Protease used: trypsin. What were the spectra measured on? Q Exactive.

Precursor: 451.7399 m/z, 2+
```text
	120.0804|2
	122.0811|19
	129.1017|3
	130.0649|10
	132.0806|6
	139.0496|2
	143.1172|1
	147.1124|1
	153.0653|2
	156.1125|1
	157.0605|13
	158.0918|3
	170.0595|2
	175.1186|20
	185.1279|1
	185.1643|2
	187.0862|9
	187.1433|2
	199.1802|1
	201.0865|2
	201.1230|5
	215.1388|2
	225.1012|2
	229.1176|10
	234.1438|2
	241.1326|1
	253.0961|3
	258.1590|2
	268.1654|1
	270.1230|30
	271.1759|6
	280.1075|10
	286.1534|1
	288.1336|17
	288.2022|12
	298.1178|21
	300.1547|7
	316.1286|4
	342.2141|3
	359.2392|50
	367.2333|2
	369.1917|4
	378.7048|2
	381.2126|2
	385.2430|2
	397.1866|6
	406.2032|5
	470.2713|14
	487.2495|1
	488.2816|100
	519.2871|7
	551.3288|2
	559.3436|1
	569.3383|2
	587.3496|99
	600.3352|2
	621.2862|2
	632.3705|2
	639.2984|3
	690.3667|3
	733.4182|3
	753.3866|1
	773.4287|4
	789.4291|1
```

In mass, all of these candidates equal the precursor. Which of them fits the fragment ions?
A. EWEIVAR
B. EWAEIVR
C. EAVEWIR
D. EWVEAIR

It's D: EWVEAIR.

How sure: 99%
Fragment matches: y1+ +R (175.1186); y2+ +I (288.2022); y3+ +A (359.2392); y4+ +E (488.2816); y5+ +V (587.3496); y6+ +W (773.4287); b2+ +EW (316.1286); y1-NH3+ (158.0918); y2-NH3+ (271.1759); y3-NH3+ (342.2141); y4-H2O+ (470.2713); y5-H2O+ (569.3383); y6-NH3++ (378.7048); b2-H2O+ (298.1178); b3-H2O+ (397.1866); a2+ (288.1336); int. AI (185.1279); int. EA (201.0865); int. VE-CO (201.1230); int. VE (229.1176); int. WV-CO (258.1590); int. WV (286.1534); int. VEA (300.1547)
Apparently also in the isolation window: GLTLIGSSR (2+, m/z 452.27): b4+ (385.2430); y4+ (406.2032); y5+ (519.2871); y6+ (632.3705); y7+ (733.4182)